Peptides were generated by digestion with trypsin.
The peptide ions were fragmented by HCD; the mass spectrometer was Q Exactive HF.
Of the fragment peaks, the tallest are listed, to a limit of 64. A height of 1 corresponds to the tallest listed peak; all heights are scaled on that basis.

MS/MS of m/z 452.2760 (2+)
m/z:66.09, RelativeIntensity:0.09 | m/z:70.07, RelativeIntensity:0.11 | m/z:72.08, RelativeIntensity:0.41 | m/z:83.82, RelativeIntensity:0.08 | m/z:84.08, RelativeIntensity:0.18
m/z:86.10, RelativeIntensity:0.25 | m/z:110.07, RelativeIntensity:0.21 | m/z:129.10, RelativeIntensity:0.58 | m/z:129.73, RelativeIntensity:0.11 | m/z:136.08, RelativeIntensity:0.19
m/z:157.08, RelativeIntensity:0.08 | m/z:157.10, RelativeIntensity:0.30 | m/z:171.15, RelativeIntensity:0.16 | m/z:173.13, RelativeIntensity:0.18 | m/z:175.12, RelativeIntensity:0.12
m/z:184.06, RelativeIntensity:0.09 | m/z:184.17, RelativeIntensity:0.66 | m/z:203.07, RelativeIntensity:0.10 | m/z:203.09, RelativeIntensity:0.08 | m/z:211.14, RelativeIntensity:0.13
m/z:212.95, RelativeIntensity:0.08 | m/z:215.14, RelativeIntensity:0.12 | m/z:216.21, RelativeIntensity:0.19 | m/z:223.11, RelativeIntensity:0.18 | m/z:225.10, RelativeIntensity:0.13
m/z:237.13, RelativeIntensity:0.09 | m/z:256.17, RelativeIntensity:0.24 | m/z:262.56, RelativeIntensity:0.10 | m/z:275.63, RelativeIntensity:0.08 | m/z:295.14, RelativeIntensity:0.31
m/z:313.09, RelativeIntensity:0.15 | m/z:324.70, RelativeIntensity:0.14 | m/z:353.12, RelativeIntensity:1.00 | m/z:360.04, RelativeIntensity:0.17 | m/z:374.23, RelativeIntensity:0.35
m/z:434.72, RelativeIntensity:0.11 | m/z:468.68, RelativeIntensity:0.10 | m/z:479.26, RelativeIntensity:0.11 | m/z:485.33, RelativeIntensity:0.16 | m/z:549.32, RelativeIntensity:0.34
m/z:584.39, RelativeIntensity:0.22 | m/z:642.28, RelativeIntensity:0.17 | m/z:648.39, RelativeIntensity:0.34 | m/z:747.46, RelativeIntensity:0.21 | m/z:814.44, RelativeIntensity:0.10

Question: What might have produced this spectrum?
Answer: GVVVVM(+15.99)KR [very likely]

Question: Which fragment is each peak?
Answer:
- imm. V, 72.08
- imm. K-NH3, 84.08
- a2, 129.10
- b2, 157.10
- y1, 175.12
- b3, 256.17
- y5++, 324.70
- y6++, 374.23
- y4-CH4SO, 485.33
- y4, 549.32
- y5-CH4SO, 584.39
- y5, 648.39
- y6, 747.46

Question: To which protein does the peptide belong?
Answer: Large ribosomal subunit protein eL28 (Rpl28, P41105), residues 59 to 66.

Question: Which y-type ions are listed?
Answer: y1, y4, y5 and y6.

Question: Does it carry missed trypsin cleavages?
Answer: The number of missed sites is 1: after K7.

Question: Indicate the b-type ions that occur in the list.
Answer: b2 and b3.